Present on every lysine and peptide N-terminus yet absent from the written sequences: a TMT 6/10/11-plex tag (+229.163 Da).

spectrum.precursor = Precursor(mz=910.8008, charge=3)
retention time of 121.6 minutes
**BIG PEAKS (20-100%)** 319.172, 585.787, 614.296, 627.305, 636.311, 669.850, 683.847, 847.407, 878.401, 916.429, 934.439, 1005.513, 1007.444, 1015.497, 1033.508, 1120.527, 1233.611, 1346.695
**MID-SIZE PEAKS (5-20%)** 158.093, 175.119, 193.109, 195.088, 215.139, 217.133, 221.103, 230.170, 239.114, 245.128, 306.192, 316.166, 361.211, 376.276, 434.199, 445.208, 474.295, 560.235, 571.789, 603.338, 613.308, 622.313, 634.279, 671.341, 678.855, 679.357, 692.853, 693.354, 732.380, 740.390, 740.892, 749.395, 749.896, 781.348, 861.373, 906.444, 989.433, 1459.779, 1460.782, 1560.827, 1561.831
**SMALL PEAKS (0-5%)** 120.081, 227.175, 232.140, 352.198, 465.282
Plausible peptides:
1) MLEEDSVHTLLIIEPFAEDSGR - 99%
Modifications: only the fixed ones | Precursor mass error: +0.8 ppm | Share of listed intensity explained: 91% | Bonds covered: 20 of 21 | Order not fixed by the main ion series: A17-E18
Matched peaks: Imm-F = 120.081, y1-NH3 = 158.093, y1 = 175.119, int(TL) = 215.139, int(PF-CO) = 217.133, int(HT-H2O) = 221.103, int(LL) = 227.175, intact tag = 230.170, y2 = 232.140, int(HT) = 239.114, int(PF) = 245.128, int(PFA) = 316.166, y3 = 319.172, int(HTL) = 352.198, b1 = 361.211, y4 = 434.199, int(EPFA) = 445.208, int(HTLL) = 465.282, b2 = 474.295, int(PFAED) = 560.235, b8++ = 585.787, b3 = 603.338, b9-H2O++ = 627.305, y6 = 634.279, b9++ = 636.311, b10-H2O++ = 683.847, b10++ = 692.853, b10++ 13C = 693.354, b4 = 732.380, b11-H2O++ = 740.390, b11-H2O++ 13C = 740.892, b11++ = 749.395, b11++ 13C = 749.896, y7 = 781.348, b5 = 847.407, y8-NH3 = 861.373, y8 = 878.401, a6 = 906.444, b6-H2O = 916.429, b6 = 934.439, y9-H2O = 989.433, a7 = 1005.513, y9 = 1007.444, b7-H2O = 1015.497, b7 = 1033.508, y10 = 1120.527, y11 = 1233.611, y12 = 1346.695, y13 = 1459.779, y13 13C = 1460.782, y14 = 1560.827, y14 13C = 1561.831

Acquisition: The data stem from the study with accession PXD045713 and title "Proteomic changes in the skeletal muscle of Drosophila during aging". The sample derives from Drosophila melanogaster. Sample details: run type: fraction series; strain: w1118; material: thorax (skeletal muscle), male; mixed conditions: age 1 week and 8 weeks; fraction: 15. Proteins were subjected to digestion with trypsin. Mass spectrometer Orbitrap Fusion, fragmentation HCD.